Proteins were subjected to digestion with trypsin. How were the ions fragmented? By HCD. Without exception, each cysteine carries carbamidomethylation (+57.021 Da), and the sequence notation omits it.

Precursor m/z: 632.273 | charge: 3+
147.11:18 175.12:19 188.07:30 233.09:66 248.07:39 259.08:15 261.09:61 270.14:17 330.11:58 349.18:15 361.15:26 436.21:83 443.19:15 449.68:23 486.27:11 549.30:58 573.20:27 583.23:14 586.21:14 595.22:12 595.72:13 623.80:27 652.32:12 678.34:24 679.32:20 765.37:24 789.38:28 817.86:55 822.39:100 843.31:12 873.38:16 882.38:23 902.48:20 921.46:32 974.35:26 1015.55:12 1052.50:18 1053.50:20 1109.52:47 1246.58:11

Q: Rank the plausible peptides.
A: MEMEQHGMVGSEISSSR 99%

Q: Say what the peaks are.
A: 175.12: y1 +R | 349.18: y3 +SS | 436.21: y4 +S | 549.30: y5 +I | 678.34: y6 +E | 765.37: y7 +S | 822.39: y8 +G | 921.46: y9 +V | 1052.50: y10 +M | 1109.52: y11 +G | 1246.58: y12 +H | 623.80: y12++ | 817.86: y15++ +MEQ | 882.38: y16++ +E | 261.09: b2 +ME | 843.31: b7 | 974.35: b8 +M | 873.38: y16-H2O++ | 233.09: a2 | 1053.50: y10 iso1
Probable co-eluting peptide: SCLLHQFTEK [z=2] - 147.11: y1 | 248.07: b2 | 361.15: b3 | 652.32: y5 | 789.38: y6 | 1015.55: y8